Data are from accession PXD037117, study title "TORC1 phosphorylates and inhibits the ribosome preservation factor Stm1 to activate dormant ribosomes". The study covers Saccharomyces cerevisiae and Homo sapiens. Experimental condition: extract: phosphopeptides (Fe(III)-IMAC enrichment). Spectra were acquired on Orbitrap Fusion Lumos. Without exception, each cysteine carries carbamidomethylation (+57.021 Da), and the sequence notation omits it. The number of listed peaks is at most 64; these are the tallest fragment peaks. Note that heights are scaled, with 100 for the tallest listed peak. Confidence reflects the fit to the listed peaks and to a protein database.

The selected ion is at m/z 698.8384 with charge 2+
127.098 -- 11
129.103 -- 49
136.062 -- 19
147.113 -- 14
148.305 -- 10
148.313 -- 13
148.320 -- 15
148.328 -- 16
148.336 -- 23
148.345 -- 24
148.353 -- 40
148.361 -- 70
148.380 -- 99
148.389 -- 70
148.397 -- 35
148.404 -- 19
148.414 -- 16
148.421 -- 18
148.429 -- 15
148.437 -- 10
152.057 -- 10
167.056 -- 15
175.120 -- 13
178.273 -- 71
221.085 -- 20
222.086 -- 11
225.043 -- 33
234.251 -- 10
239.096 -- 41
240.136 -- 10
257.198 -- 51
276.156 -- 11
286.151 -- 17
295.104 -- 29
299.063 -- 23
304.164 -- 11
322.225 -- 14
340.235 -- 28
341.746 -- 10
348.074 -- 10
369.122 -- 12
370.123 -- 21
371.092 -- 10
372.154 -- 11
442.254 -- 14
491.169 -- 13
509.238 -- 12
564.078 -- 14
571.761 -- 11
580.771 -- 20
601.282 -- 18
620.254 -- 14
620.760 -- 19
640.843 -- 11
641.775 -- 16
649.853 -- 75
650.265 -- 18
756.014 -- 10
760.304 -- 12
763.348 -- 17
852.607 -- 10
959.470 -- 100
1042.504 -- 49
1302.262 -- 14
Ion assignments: y1+ +K (147.113) | y2+ +E (276.156) | y6+ (763.348) | y8+ +PV (959.470) | b2+ +KK (257.198) | y1-H2O+ (129.103) | y9-H3PO4+ (1042.504) | b3-H3PO4+ (340.235) | precursor-H3PO4++ (649.853)
Match: KKT(ph)PVTEQEEK - very high
Theoretical neutral mass: 1395.6647 Da
Matched intensity: 25%
Observed mass: 1395.662 Da
Residues whose order the peaks leave open: P4-V5, T6-E9